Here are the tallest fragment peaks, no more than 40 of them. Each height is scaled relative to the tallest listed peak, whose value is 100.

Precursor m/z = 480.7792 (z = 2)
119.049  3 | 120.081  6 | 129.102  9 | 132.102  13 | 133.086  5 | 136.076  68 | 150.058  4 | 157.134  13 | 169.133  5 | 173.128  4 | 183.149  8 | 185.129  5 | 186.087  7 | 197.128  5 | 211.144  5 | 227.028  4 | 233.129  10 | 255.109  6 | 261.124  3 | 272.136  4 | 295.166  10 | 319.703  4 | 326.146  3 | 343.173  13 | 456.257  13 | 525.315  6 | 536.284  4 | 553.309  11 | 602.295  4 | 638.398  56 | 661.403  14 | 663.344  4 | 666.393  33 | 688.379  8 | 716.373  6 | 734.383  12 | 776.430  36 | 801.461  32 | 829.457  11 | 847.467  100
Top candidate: IADRPLYL
Estimated probability: 99%
Modified residues: none; Backbone bonds with an ion: 7 of 7; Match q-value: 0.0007; Protein match: Ras association domain-containing protein 5 (RASSF5, Q8WWW0); Location: 337-344; Protein's organism: Homo sapiens; Residues whose order the peaks leave open: none
Peak labels: 132.102 -> y1 | 136.076 -> Imm-Y | 157.134 -> a2 | 183.149 -> internal PL-CO | 185.129 -> b2 | 211.144 -> internal PL | 272.136 -> internal DR | 295.166 -> y2 | 343.173 -> internal ADR | 456.257 -> b4 | 525.315 -> a5 | 536.284 -> b5-NH3 | 553.309 -> b5 | 638.398 -> a6 | 661.403 -> y5 | 666.393 -> b6 | 776.430 -> y6 | 801.461 -> a7 | 829.457 -> b7 | 847.467 -> y7

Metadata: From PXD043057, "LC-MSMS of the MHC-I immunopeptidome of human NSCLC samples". Species of origin: Homo sapiens. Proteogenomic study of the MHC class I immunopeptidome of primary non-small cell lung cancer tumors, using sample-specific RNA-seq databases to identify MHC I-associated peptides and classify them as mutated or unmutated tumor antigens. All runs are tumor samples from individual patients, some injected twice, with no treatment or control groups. Sample details: material: lung tumor tissue; clinical group: non-small cell lung carcinoma; extract: MHC class I immunoprecipitation (W6/32), eluted peptides. Enzyme field: none; sample not digested. Run on orbitrap.